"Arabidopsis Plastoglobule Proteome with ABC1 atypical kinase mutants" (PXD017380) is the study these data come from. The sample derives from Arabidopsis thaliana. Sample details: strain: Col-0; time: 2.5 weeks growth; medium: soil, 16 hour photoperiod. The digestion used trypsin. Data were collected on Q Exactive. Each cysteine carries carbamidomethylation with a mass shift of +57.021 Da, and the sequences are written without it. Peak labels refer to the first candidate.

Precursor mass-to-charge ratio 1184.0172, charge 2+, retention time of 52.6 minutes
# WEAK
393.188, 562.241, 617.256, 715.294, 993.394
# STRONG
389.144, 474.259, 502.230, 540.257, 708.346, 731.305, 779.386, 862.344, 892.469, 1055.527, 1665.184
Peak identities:
393.188,y3+ +MDK
540.257,y4+ +F
708.346,y6+ +PA
779.386,y7+ +A
892.469,y8+ +I
1055.527,y9+ +Y
389.144,b3+ +[Gln->pyro-Glu]-QYN
502.230,b4+ +L
617.256,b5+ +D
731.305,b6+ +N
862.344,b7+ +M
993.394,b8+ +M
562.241,internal-PAFMD
Call: [Gln->pyro-Glu]-QYNLDNMMDGFYIAPAFMDK
Conf.: secure, 99%
Runners-up: nothing close
PTMs: cyclisation to pyroglutamate on the N-terminus; Precursor mass error: +5.9 ppm; Share of listed intensity explained: 91%; Bonds covered: 12 of 19; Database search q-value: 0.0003; Observed mass: 2366.020 Da; Residues whose order the peaks leave open: Q1-N3, D9-F11, P15-A16, M18-K20